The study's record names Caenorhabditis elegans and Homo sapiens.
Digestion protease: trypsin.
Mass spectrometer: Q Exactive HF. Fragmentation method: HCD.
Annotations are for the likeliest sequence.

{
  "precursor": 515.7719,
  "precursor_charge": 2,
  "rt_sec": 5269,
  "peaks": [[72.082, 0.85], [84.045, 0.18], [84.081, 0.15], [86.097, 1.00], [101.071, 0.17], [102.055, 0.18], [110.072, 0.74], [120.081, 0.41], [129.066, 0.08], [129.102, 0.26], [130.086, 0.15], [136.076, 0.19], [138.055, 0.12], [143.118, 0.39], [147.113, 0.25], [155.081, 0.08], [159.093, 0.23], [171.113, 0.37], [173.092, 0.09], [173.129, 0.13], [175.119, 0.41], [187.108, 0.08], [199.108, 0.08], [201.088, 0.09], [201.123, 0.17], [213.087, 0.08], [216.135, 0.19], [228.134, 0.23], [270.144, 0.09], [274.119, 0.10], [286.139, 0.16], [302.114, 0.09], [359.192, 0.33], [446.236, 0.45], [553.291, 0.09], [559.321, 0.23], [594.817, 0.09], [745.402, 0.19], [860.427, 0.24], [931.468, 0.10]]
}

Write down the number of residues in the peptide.
9 amino acid residues.

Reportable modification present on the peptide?
Modifications to report: none.

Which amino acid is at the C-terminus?
Arginine (R)

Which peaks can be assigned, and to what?
175.12 = y1, 446.24 = y4, 559.32 = y5, 745.40 = y6, 860.43 = y7, 931.47 = y8, 171.11 = b2, 286.14 = b3, 143.12 = a2, 274.12 = internal-DW-CO, 302.11 = internal-DW, 72.08 = imm(V), 86.10 = imm(L/I), 159.09 = imm(W)

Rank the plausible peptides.
VADWIGVDR
Assignment confidence: 0.99

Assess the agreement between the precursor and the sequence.
We calculate m/z 515.7694, so the error is +4.8 ppm.

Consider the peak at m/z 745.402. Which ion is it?
It is y6 at m/z 745.402: the last 6 residues (WIGVDR), charge 1+.